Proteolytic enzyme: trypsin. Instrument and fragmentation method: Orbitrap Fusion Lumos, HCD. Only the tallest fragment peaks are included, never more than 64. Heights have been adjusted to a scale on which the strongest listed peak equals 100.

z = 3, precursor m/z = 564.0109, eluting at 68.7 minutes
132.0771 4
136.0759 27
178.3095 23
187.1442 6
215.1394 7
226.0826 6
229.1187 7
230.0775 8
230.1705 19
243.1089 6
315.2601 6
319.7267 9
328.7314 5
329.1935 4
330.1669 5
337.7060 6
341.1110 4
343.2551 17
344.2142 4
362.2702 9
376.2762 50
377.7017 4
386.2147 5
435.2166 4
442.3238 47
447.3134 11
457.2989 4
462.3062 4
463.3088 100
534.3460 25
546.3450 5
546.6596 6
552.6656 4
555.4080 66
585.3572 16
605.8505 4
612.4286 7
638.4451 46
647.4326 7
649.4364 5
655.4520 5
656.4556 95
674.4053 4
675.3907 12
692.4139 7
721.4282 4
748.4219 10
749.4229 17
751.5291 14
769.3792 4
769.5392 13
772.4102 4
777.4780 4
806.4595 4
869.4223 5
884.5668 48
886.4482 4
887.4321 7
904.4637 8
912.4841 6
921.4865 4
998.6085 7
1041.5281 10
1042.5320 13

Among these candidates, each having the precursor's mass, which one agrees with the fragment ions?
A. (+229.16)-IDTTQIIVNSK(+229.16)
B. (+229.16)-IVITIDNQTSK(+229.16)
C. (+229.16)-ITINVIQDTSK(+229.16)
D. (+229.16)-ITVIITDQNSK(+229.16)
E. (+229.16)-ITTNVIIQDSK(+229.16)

The peptide is (+229.16)-IVITIDNQTSK(+229.16) (B). The b and y ions that match come to 3 for A, 12 for B, 3 for C, 6 for D and 3 for E.

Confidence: 0.99
Explained peaks: 187.1442 [int IT-CO], 215.1394 [int IT], 229.1187 [int ID], 230.0775 [int DN], 230.1705 [whole tag], 243.1089 [int NQ], 315.2601 [a1], 330.1669 [int TID], 337.7060 [y4-H2O 2+], 343.2551 [b1], 376.2762 [y1], 442.3238 [b2], 463.3088 [y2], 546.3450 [y3-H2O], 555.4080 [b3], 638.4451 [b4-H2O], 656.4556 [b4], 674.4053 [y4-H2O], 675.3907 [y4-NH3], 692.4139 [y4], 751.5291 [b5-H2O], 769.5392 [b5], 806.4595 [y5], 884.5668 [b6], 904.4637 [y6-NH3], 921.4865 [y6], 998.6085 [b7]
Probable co-eluting peptide: (+229.16)-NLQYYEISAK(+229.16) (3+, m/z 562.99): 447.3134 [y2], 457.2989 [b2], 534.3460 [y3], 585.3572 [b3], 647.4326 [y4], 748.4219 [b4]